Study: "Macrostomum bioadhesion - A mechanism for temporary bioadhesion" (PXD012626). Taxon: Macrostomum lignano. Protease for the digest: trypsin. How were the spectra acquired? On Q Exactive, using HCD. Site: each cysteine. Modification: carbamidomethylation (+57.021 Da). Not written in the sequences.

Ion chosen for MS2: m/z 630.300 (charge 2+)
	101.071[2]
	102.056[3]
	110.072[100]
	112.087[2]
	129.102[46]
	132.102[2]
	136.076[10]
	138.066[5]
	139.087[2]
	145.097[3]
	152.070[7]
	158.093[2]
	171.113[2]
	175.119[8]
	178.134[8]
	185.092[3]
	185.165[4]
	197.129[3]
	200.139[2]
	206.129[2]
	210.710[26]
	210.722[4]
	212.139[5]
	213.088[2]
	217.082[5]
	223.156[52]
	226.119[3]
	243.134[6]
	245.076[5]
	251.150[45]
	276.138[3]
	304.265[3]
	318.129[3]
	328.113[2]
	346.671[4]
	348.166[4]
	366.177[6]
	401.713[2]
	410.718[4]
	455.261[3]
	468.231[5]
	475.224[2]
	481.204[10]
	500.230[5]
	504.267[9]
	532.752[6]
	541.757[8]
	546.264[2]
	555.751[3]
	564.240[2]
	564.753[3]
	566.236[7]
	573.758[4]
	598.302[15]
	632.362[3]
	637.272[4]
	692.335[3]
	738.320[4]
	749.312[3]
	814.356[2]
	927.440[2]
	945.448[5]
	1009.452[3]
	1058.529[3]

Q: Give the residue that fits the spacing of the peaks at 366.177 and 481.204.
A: The gap is 115.027, which matches aspartate (D), residue mass 115.027.

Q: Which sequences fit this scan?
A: HLDDM(+15.99)KKDEL (secure)

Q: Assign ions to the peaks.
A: 102.056 = imm(E), 110.072 = imm(H), 132.102 = y1, 217.082 = DE-CO internal, 223.156 = a2, 243.134 = y2-H2O, 245.076 = DE internal, 251.150 = b2, 276.138 = M(+15.99)K internal, 348.166 = b3-H2O, 366.177 = b3, 481.204 = b4, 500.230 = b8++, 504.267 = y4, 555.751 = b9-H2O++, 564.240 = b5-CH4SO, 564.753 = b9++, 598.302 = p-CH4SO++, 632.362 = y5, 692.335 = b6-CH4SO, 738.320 = b6-H2O, 945.448 = y8-CH4SO, 1009.452 = y8

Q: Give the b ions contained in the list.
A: b2, b3, b4, b8 and b9.